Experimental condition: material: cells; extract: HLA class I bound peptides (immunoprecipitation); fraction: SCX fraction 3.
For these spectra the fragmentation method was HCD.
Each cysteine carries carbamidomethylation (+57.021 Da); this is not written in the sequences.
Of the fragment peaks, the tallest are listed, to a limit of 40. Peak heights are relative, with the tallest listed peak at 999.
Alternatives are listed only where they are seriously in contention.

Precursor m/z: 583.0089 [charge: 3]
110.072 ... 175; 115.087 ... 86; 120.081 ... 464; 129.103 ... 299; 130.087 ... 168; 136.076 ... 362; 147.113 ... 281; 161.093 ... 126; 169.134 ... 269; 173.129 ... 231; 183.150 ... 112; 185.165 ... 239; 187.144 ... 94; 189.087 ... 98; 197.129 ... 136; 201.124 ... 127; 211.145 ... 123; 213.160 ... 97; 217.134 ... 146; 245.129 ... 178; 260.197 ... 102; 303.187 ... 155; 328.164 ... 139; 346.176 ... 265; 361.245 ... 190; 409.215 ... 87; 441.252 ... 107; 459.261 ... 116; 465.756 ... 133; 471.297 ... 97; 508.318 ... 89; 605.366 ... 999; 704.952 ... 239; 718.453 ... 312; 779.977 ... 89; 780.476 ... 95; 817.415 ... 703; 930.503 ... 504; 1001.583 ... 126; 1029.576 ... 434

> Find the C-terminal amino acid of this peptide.
Lysine, K.

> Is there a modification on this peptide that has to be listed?
No modification to report.

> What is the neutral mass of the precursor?
That works out to 1746.005 Da: (m/z − 1.00728) × 3.

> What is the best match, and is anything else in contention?
TSLRPFDLVIPFTIK, very strong

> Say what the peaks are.
147.11 = y1; 260.20 = y2; 361.25 = y3; 508.32 = y4; 605.37 = y5; 303.19 = y5++; 718.45 = y6; 779.98 = y13++; 189.09 = b2; 817.42 = b7; 409.22 = b7++; 930.50 = b8; 465.76 = b8++; 1029.58 = b9; 129.10 = y1-H2O; 130.09 = y1-NH3; 441.25 = b4-NH3; 161.09 = a2; 1001.58 = a9; 173.13 = int SL-CO; 183.15 = int IP-CO; 185.17 = int LV-CO; 201.12 = int SL; 211.15 = int IP; 213.16 = int LV; 217.13 = int PF-CO; 245.13 = int PF; 328.16 = int PFT-H2O; 346.18 = int PFT; 459.26 = int IPFT; 120.08 = immonium F; 780.48 = y13++ M+1

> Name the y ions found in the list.
y1, y2, y3, y4, y5, y6 and y13.

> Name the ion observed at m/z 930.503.
The signal at m/z 930.503 corresponds to b8, namely the first 8 residues (TSLRPFDL), charge 1+.

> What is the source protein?
Filamin-A (FLNA, P21333), residues 1786 to 1800.